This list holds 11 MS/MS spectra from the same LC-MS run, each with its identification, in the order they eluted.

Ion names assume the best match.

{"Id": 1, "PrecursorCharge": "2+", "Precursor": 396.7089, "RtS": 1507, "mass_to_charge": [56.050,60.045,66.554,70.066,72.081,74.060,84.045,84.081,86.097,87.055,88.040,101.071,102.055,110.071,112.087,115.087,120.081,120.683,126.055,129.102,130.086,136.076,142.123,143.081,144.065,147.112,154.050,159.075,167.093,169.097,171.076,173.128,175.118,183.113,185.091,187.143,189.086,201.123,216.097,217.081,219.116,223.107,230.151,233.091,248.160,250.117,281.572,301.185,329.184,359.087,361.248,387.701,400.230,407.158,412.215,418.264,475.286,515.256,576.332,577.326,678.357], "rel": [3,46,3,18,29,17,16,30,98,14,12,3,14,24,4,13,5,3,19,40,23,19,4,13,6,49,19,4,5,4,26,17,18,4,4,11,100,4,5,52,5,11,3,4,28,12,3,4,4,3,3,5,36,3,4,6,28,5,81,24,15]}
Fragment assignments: y1 +K at 147.112 | y2 +T at 248.160 | y4 +GL at 418.264 | y5 +G at 475.286 | y6 +T at 576.332 | b2 +SE at 217.081 | y1-H2O at 129.102 | y1-NH3 at 130.086 | y2-H2O at 230.151 | y4-NH3 2+ at 201.123 | a1 at 60.045 | a2 at 189.086 | p-H2O 2+ at 387.701 | int(TG) at 159.075 | int(TGG) at 216.097 | imm(T) at 74.060 | imm(E-H2O) at 84.045 | imm(K-NH3) at 84.081 | imm(L/I) at 86.097 | imm(E) at 102.055
Potential peptides:
#1 SETGGLTK 99%
Intensity explained: 60% | Source protein: Uncharacterized protein YOL098C (YOL098C, Q12496) | Organism: Saccharomyces cerevisiae

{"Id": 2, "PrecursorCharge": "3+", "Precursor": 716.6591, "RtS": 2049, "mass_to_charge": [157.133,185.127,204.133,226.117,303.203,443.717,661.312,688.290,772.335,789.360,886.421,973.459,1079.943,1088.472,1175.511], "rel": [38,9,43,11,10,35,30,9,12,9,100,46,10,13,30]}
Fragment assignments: y2 +GK at 204.133 | y3 +V at 303.203 | y6 +DDQ at 661.312 | y7 +Q at 789.360 | y8 +P at 886.421 | y8 2+ at 443.717 | y10 +DS at 1088.472 | b2 +AL at 185.127 | b9 at 973.459 | b11 +SD at 1175.511 | y7-NH3 at 772.335 | a2 at 157.133 | int(PQ) at 226.117
Potential peptides:
#1 ALKQDSNDTSDSPQDDQVGK 90%
Intensity explained: 95% | Source protein: Scramblase ANY1 (ANY1, Q03687) | Organism: Saccharomyces cerevisiae

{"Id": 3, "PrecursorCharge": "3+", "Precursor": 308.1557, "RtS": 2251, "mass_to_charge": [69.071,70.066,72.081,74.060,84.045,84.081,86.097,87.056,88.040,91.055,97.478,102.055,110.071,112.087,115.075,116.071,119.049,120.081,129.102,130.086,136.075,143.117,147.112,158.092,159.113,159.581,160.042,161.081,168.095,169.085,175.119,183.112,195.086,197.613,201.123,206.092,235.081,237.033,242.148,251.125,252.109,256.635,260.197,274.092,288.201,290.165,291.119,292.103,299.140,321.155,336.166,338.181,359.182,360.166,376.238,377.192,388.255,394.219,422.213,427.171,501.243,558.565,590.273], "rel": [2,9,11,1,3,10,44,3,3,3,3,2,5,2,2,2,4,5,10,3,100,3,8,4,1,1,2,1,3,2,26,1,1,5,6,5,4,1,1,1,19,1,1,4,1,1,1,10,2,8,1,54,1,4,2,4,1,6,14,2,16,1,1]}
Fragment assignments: y1 +R at 175.119 | y2 +Y at 338.181 | y3 +Y at 501.243 | y3 2+ at 251.125 | b2 +NH at 252.109 | b4 +GL at 422.213 | y1-NH3 at 158.092 | y2-NH3 at 321.155 | y2-NH3 2+ at 161.081 | b2-NH3 at 235.081 | b3-H2O at 291.119 | b3-NH3 at 292.103 | a1 at 87.056 | a4 at 394.219 | int(HG) at 195.086 | imm(L/I) at 86.097 | imm(H) at 110.071 | imm(R-NH3) at 112.087 | imm(Y) at 136.075
Potential peptides:
#1 NHGLYYR 95%
Intensity explained: 69% | Source protein: Beta-glucan synthesis-associated protein KRE6 (KRE6, P32486) | Organism: Saccharomyces cerevisiae

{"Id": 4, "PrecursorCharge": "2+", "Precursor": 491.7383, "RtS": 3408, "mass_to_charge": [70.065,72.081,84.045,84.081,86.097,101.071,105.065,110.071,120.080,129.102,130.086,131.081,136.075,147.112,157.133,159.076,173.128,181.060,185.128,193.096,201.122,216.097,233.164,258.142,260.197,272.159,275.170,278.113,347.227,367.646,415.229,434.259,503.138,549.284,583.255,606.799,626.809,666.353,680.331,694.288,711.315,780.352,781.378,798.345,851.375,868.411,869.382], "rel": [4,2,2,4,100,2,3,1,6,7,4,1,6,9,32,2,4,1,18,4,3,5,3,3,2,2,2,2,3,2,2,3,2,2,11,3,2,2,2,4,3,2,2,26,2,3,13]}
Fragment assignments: y1 +K at 147.112 | y2 +I at 260.197 | y3 +S at 347.227 | y4 +S at 434.259 | y5 +C(mmts) at 583.255 | y6 +Q at 711.315 | y7 +S at 798.345 | y8 +A at 869.382 | b2 +LA at 185.128 | b3 +S at 272.159 | y1-H2O at 129.102 | y1-NH3 at 130.086 | y6-NH3 at 694.288 | y8-H2O at 851.375 | a2 at 157.133 | int(AS-CO) at 131.081 | int(AS) at 159.076 | int(SI-CO) at 173.128 | int(SI) at 201.122 | int(SQ) at 216.097 | imm(Q-NH3) at 84.045 | imm(K-NH3) at 84.081 | imm(L/I) at 86.097 | imm(Q) at 101.071
Potential peptides:
#1 LASQC(mmts)SSIK 99%
Intensity explained: 81% | Source protein: Ferric/cupric reductase transmembrane component 1 (FRE1, P32791) | Organism: Saccharomyces cerevisiae

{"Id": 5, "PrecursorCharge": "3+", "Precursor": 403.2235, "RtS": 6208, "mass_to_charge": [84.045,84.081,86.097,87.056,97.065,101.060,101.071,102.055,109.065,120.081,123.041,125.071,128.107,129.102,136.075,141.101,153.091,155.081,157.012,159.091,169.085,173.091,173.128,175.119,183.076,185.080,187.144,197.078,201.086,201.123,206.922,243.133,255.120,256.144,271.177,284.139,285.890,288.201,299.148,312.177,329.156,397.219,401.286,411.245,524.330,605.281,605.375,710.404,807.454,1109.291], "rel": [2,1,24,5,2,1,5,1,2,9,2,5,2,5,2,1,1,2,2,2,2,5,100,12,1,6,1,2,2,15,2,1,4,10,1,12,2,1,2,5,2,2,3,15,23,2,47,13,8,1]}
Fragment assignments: y1 +R at 175.119 | y2 +H at 312.177 | y3 +V at 411.245 | y4 +I at 524.330 | y5 +W at 710.404 | y6 +P at 807.454 | b2 +SL at 201.123 | a2 at 173.128 | p-H2O 3+ at 397.219 | int(EA-CO) at 173.091 | int(EA-H2O) at 183.076 | int(EA) at 201.086 | int(LE) at 243.133 | int(PW-CO) at 256.144 | int(PW) at 284.139 | imm(E-H2O) at 84.045 | imm(L/I) at 86.097 | imm(E) at 102.055 | imm(W) at 159.091
Potential peptides:
#1 SLEAPWIVHR 99%
Intensity explained: 67% | Source protein: Protein arginine N-methyltransferase HSL7 (HSL7, P38274) | Organism: Saccharomyces cerevisiae

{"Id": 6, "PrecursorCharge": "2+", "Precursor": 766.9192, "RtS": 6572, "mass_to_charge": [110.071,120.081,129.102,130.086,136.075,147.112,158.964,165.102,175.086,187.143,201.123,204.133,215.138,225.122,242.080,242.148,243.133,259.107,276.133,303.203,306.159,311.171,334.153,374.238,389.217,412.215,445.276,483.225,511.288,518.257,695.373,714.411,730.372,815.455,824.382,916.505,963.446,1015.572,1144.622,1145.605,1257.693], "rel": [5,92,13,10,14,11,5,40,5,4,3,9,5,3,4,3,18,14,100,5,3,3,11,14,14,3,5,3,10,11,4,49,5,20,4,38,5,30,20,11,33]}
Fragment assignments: y1 +K at 147.112 | y2 +G at 204.133 | y3 +V at 303.203 | y4 +A at 374.238 | y5 +A at 445.276 | y8 +PTA at 714.411 | y9 +T at 815.455 | y10 +T at 916.505 | y11 +V at 1015.572 | y12 +E at 1144.622 | y13 +L at 1257.693 | b2 +FQ at 276.133 | b3 +L at 389.217 | b4 +E at 518.257 | y1-H2O at 129.102 | y1-NH3 at 130.086 | b2-NH3 at 259.107 | int(VT) at 201.123 | int(LE-CO) at 215.138 | int(LE-H2O) at 225.122 | int(QL) at 242.148 | int(LE) at 243.133 | int(PTAAA) at 412.215 | int(PTAAAV) at 511.288 | imm(F) at 120.081
Potential peptides:
#1 FQLEVTTPTAAAVGK 99%
Intensity explained: 81% | Source protein: Mitochondrial 2-oxodicarboxylate carrier 2 (ODC2, Q99297) | Organism: Saccharomyces cerevisiae

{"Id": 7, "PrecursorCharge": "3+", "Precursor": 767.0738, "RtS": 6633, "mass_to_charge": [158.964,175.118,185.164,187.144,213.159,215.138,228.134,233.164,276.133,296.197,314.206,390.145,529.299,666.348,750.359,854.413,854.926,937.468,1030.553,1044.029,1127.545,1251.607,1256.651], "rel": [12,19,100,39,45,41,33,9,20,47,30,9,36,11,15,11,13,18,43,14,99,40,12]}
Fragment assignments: y5 at 529.299 | y10 at 1127.545 | y18 2+ at 1044.029 | b2 +VL at 213.159 | b3 +T at 314.206 | b3-H2O at 296.197 | a2 at 185.164 | int(LT-CO) at 187.144 | int(LT) at 215.138 | int(QV) at 228.134 | int(FQ) at 276.133
Potential peptides:
#1 VLTLFQVDQKPSNYHGPIDK 90%
Intensity explained: 70% | Source protein: Post-transcriptional regulator MKT1 (MKT1, P40850) | Organism: Saccharomyces cerevisiae

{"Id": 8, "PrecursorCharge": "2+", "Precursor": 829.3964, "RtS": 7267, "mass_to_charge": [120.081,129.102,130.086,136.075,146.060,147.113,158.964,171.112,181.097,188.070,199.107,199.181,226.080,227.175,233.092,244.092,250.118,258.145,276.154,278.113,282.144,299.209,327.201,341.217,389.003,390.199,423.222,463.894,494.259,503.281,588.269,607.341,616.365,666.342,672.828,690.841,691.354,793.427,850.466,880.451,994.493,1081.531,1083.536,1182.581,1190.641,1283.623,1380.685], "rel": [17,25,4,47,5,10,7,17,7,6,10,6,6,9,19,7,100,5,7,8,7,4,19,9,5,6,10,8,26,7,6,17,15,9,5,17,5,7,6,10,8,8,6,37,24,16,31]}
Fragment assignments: y1 +K at 147.113 | y2 +E at 276.154 | y3 +F at 423.222 | y4 +A at 494.259 | y5 +L at 607.341 | y6 +W at 793.427 | y7 +S at 880.451 | y8 +N at 994.493 | y9 +S at 1081.531 | y10 +T at 1182.581 | y11 +T at 1283.623 | y12 +P at 1380.685 | y12 2+ at 690.841 | b2 +NY at 278.113 | y1-H2O at 129.102 | y1-NH3 at 130.086 | y2-H2O at 258.145 | a2 at 250.118 | int(PT-CO) at 171.112 | int(PT-H2O) at 181.097 | int(PT) at 199.107 | imm(F) at 120.081 | imm(Y) at 136.075
Potential peptides:
#1 NYPTTSNSWLAFEK 99%
Intensity explained: 68% | Source protein: Midasin (MDN1, Q12019) | Organism: Saccharomyces cerevisiae

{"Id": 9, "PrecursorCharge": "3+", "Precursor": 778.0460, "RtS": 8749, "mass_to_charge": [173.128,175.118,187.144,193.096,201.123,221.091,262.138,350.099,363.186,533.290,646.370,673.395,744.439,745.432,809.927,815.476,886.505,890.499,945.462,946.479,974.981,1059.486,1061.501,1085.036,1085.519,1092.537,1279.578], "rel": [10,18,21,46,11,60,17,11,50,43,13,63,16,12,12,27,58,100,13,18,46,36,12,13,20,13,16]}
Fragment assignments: y2 +DK at 262.138 | y3 +T at 363.186 | y5 +GI at 533.290 | y6 +L at 646.370 | y8 +PF at 890.499 | y14 2+ at 809.927 | y16 2+ +SW at 946.479 | y17 2+ +G at 974.981 | y19 2+ +GY at 1085.036 | b2 +YG at 221.091 | a2 at 193.096
Potential peptides:
#1 YGYGSWTQIRDDPFLGITDK 99%
Intensity explained: 54% | Source protein: Chromo domain-containing protein 1 (CHD1, P32657) | Organism: Saccharomyces cerevisiae

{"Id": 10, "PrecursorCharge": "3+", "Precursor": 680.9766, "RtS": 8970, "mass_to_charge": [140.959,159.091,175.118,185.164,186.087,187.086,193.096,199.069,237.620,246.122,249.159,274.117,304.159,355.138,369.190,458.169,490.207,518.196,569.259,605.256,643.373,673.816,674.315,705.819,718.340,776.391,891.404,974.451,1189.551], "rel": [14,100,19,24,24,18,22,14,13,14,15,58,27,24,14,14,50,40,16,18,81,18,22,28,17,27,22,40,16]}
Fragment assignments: y1 +R at 175.118 | y2 +E at 304.159 | y6 at 776.391 | y7 +D at 891.404 | y9 2+ +VM(ox) at 569.259 | y11 2+ +SW at 705.819 | b3 +(pyro)-QGW at 355.138 | b4 +Y at 518.196 | y8-CH4SO at 974.451 | y11-CH4SO 2+ at 673.816 | a4 at 490.207 | imm(W) at 159.091 | y11-CH4SO 2+ isotope at 674.315
Potential peptides:
#1 (pyro)-QGWYLSWVM(ox)DTNKEER 99%
Intensity explained: 54% | Source protein: Eukaryotic peptide chain release factor GTP-binding subunit (SUP35, P05453) | Organism: Saccharomyces cerevisiae

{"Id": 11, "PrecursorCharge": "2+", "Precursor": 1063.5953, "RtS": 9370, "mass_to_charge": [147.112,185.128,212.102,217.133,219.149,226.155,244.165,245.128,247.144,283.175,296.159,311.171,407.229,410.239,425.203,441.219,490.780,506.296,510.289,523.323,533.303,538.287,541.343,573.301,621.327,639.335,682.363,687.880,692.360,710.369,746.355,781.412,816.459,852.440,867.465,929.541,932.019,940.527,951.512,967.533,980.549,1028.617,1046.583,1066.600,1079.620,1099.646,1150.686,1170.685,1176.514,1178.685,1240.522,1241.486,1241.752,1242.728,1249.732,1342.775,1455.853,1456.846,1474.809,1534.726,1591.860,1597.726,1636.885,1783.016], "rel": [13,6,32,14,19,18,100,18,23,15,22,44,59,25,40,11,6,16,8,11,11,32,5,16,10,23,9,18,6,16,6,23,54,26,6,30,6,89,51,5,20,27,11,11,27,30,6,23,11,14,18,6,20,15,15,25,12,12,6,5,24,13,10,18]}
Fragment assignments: y1 +K at 147.112 | y2 +P at 244.165 | y3 +Y at 407.229 | y4 +V at 506.296 | y7 +PNV at 816.459 | y8 +L at 929.541 | y9 +V at 1028.617 | y10 +A at 1099.646 | y11 +A at 1170.685 | y13 +TA at 1342.775 | y14 +L at 1455.853 | y18 2+ at 940.527 | b2 +VF at 247.144 | y2-H2O at 226.155 | y18-NH3 2+ at 932.019 | b8-H2O at 867.465 | a2 at 219.149 | int(PN) at 212.102 | int(FP-CO) at 217.133 | int(FP) at 245.128 | int(PPT) at 296.159 | int(PNV) at 311.171 | int(PNVV) at 410.239 | int(PPTE) at 425.203 | int(PPTEL) at 538.287 | int(PNVVY) at 573.301 | int(PPTELT) at 639.335 | y14 isotope at 1456.846
Potential peptides:
#1 VFPPTELTAAAVLPNVVYPK 99%
Intensity explained: 63% | Source protein: Protein LDB19 (LDB19, Q12502) | Organism: Saccharomyces cerevisiae

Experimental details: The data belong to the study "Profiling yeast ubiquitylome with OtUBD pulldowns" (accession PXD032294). The sample comes from Saccharomyces cerevisiae. Experimental condition: material: whole cell lysate, affinity pulldown eluate; medium: YPD; time: mid-exponential phase. The digesting enzyme was trypsin. MS used: Q Exactive.